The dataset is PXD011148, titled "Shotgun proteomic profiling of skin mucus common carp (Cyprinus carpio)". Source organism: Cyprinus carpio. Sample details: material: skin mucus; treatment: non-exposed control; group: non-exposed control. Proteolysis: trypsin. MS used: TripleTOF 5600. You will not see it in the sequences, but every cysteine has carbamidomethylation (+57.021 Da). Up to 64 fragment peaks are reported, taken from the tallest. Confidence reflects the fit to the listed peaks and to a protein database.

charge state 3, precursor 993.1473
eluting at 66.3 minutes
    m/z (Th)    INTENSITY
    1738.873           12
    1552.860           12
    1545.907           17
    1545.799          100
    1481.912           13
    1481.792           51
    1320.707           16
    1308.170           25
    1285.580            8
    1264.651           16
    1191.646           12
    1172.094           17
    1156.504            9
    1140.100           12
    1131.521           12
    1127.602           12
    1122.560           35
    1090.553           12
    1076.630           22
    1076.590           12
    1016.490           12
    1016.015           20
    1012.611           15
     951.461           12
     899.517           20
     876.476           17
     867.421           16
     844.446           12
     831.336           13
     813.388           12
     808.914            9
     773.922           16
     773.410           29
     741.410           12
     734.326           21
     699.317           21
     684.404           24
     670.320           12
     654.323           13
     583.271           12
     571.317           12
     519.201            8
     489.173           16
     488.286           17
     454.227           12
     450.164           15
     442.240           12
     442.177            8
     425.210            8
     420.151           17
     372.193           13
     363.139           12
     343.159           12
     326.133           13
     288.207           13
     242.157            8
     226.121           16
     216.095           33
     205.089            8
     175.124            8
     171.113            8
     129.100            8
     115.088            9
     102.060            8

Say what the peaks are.
175.124 y1 +R; 288.207 y2 +I; 488.286 y4 +AE; 1076.630 y9; 1191.646 y10 +D; 1320.707 y11 +E; 1545.799 y13 +PQ; 773.410 y13 2+; 808.914 y14 2+ +A; 844.446 y15 2+ +A; 1016.015 y18 2+ +EVD; 1122.560 y20 2+ +NV; 1172.094 y21 2+ +V; 1264.651 y23 2+ +GQ; 1308.170 y24 2+ +S; 216.095 b2 +SQ; 363.139 b3 +M(ox); 450.164 b4 +S; 734.326 b7 +GQV; 741.410 y13-CH4SO 2+; 1140.100 y21-CH4SO 2+; 489.173 b5-H2O; 670.320 b7-CH4SO; 831.336 b8-NH3; 226.121 int(PQ); 372.193 int(SGQV)

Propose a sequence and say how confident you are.
- SQM(ox)SGQVNVEVDAAPQEDLSKIM(ox)AEIR (99%)

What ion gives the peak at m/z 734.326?
m/z 734.326 is b7: the first 7 residues (SQMSGQV), charge 1+.